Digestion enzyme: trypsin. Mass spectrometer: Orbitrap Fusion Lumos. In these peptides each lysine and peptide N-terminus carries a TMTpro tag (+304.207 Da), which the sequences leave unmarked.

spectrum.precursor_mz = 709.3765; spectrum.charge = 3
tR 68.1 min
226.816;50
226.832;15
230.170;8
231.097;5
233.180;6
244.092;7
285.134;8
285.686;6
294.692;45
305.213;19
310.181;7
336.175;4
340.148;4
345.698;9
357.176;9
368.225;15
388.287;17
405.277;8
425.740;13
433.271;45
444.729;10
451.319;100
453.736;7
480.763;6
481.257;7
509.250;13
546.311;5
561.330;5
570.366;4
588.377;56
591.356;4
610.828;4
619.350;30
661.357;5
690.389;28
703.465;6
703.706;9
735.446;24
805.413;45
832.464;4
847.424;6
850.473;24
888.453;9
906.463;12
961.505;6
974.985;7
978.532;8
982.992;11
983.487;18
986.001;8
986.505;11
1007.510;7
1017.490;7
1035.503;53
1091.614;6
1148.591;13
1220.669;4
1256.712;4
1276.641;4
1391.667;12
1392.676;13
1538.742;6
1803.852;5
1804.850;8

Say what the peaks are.
451.32 y1, 588.38 y2, 1035.50 b6, 805.41 b4, 294.69 y2(2+), 433.27 b1, 619.35 b2, 690.39 b3, 735.45 y3, 850.47 y4, 305.21 cleaved tag, 368.23 y3(2+), 1392.68 b9 M+1, 425.74 y4(2+), 1148.59 b7, 906.46 b5, 1391.67 b9, 703.71 precursor-17(3+), 888.45 b5-18, 357.18 int. LQD, 978.53 y5, 405.28 a1, 285.13 int. FH, 481.26 y5-17(2+), 1007.51 a6, 244.09 int. QD, 1017.49 b6-18, 1538.74 b10, 961.51 y5-17, 480.76 y5-18(2+), 847.42 y11(2+), 1091.61 y6, 546.31 y6(2+), 661.36 y8(2+), 231.10 int. TE, 591.36 a2, 832.46 y4-18, 610.83 y7(2+), 570.37 y2-18, 1276.64 b8

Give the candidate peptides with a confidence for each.
QWADTELQDFHK (very strong, 99%)

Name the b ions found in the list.
b1, b2, b3, b4, b5, b6, b7, b8, b9 and b10.

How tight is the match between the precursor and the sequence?
Expected m/z 709.3769; deviation -0.6 ppm.